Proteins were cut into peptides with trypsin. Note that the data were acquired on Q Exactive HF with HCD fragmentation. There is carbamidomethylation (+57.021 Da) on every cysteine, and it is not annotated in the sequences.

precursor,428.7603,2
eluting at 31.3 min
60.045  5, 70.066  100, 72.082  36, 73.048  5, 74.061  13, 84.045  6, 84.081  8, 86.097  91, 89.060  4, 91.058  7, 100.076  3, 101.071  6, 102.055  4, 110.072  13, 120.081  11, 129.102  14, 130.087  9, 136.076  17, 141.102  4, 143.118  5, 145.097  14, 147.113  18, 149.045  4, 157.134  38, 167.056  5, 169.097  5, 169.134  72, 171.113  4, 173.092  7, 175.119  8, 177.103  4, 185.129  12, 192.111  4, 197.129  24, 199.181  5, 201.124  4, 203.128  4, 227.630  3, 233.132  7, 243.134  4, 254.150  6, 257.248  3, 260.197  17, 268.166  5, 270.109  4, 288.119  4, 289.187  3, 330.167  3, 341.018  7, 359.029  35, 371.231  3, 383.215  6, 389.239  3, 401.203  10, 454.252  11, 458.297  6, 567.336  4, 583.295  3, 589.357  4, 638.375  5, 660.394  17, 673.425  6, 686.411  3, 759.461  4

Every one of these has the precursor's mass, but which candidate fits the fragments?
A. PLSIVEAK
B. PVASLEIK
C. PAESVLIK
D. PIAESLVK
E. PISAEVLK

Candidate B: PVASLEIK. The b and y ions that match come to 2 for A, 8 for B, 4 for C, 2 for D and 3 for E.

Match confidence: 0.99
Fragment annotation: 60.045 [imm. S] | 70.066 [imm. P] | 72.082 [imm. V] | 84.045 [imm. E-H2O] | 84.081 [imm. K-NH3] | 86.097 [imm. L/I] | 102.055 [imm. E] | 129.102 [y1-H2O] | 130.087 [y1-NH3] | 143.118 [internal VA-CO] | 147.113 [y1] | 169.134 [a2] | 171.113 [internal VA] | 197.129 [b2] | 201.124 [internal SL] | 243.134 [internal LE] | 260.197 [y2] | 268.166 [b3] | 330.167 [internal SLE] | 371.231 [y3-H2O] | 389.239 [y3] | 401.203 [internal ASLE] | 589.357 [y5] | 660.394 [y6] | 759.461 [y7]